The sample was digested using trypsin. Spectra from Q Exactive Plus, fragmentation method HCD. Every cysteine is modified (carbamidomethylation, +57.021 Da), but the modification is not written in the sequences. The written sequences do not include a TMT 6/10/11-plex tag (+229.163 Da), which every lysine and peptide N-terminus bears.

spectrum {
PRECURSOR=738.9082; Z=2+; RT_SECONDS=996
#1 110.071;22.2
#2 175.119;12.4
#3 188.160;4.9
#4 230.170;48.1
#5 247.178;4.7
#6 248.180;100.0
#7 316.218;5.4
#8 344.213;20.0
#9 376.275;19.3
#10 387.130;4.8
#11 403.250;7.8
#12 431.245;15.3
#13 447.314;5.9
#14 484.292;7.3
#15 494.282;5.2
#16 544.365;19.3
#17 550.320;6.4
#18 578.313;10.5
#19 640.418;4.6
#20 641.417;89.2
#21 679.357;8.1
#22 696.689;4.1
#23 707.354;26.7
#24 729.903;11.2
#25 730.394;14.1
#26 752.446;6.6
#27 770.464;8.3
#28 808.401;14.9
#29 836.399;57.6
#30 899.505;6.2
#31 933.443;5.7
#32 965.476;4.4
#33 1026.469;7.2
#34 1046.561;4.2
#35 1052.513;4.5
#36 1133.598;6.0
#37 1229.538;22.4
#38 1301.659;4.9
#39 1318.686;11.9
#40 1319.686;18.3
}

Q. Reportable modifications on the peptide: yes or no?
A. No reportable modification.

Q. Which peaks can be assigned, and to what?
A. y1 +K at 376.275, y2 +A at 447.314, y3 +P at 544.365, y4 +P at 641.417, y5 +E at 770.464, y6 +E at 899.505, y7 +F at 1046.561, y8 +S at 1133.598, b1 +N at 344.213, b2 +S at 431.245, b3 +F at 578.313, b4 +E at 707.354, b5 +E at 836.399, b6 +P at 933.443, y5-18 at 752.446, a1 at 316.218, a2 at 403.250, a3 at 550.320, a4 at 679.357, a5 at 808.401, p-18^2 at 729.903, p-17^2 at 730.394, tag ion at 230.170

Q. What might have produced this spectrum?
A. {"NSFEEPPAK": "very strong"}

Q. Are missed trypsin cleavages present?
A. It has none.